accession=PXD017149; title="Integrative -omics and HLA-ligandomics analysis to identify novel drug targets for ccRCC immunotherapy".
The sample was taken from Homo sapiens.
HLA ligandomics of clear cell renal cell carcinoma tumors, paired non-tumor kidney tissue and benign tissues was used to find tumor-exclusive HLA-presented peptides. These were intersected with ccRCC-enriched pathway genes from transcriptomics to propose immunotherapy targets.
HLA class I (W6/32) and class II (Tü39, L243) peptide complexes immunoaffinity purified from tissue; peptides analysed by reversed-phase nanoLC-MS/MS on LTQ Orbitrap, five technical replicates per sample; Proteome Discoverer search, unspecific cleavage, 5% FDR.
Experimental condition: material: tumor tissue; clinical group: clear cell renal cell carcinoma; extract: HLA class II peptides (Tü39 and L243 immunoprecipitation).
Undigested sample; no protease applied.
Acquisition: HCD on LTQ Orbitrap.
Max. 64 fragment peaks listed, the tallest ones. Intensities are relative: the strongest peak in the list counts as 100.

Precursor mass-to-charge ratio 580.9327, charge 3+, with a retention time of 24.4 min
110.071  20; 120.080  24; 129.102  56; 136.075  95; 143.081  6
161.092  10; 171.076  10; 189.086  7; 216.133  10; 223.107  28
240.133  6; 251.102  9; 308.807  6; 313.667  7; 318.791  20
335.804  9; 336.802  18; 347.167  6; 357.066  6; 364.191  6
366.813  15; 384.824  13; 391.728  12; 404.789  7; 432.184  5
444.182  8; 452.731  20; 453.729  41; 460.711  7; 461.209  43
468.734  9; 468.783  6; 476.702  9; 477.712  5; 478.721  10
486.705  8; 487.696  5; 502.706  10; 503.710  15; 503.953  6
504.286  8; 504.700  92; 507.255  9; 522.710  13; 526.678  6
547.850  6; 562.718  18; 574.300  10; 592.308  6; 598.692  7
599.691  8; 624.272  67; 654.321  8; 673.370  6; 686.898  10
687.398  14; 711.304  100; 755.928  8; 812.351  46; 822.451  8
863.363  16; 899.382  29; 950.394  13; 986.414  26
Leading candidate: YSKQFTSSTSYNRGD
Confidence: 0.99
Modified residues: none
Precursor error: +0.7 ppm
Explained intensity: 47%
Backbone bonds with an ion: 10 of 14
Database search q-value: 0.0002
Protein match: Fibrinogen alpha chain (FGA, P02671)
Position in protein: 579-593
Taxon: Homo sapiens
Residues the ladder does not order: Y1-S2, K3-Q4, R13-D15
What each peak is: y3+ 347.167; y4+ 461.209; y5+ 624.272; y6+ 711.304; y7+ 812.351; y8+ 899.382; y9+ 986.414; b2+ 251.102; b4+ 507.255; b5+ 654.321; y4-NH3+ 444.182; a2+ 223.107; int(TS-CO) 161.092; int(TS-H2O) 171.076; int(TS) 189.086; int(SK) 216.133; imm(F) 120.080; imm(Y) 136.075